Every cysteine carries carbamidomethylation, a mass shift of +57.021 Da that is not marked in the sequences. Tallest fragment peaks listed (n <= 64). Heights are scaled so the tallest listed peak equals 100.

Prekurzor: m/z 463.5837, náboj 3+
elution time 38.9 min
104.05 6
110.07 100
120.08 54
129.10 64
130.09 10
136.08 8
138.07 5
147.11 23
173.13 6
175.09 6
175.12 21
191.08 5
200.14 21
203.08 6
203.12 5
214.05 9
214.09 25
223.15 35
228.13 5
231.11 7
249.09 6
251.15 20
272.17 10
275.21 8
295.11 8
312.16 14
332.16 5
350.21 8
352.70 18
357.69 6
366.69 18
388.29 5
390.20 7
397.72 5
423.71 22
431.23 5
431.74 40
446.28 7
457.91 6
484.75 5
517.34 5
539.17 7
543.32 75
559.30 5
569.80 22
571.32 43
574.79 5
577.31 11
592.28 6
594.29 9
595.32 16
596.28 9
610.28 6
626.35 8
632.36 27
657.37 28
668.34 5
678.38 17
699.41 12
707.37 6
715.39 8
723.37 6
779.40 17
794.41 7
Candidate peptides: {"HIGLSSHNPTVAR": 0.99}
Mods: none
Formula: C59H97N21O18
Theoretical neutral mass: 1387.7320 Da
Cleavages seen: 7 of 12
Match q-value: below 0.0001
Precursor neutral mass: 1387.729 Da
Interpreted peaks:
  110.07 H immonium
  175.12 y1
  223.15 a2
  251.15 b2
  272.17 y5++
  357.69 b7-H2O++
  366.69 b7++
  397.72 y7++
  423.71 b8++
  457.91 prec-NH3+++
  484.75 y9++
  543.32 y5
  569.80 y11++
  577.31 b6-H2O
  595.32 b6
  626.35 y12++
  657.37 y6

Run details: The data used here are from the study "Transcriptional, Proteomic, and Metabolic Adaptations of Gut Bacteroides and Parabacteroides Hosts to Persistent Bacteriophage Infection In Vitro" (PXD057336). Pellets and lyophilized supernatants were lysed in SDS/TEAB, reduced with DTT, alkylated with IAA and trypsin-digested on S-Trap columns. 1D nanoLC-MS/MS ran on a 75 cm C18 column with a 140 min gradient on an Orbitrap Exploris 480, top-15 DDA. The peptides result from digestion with trypsin. Spectra from Orbitrap Exploris 480, fragmentation method HCD.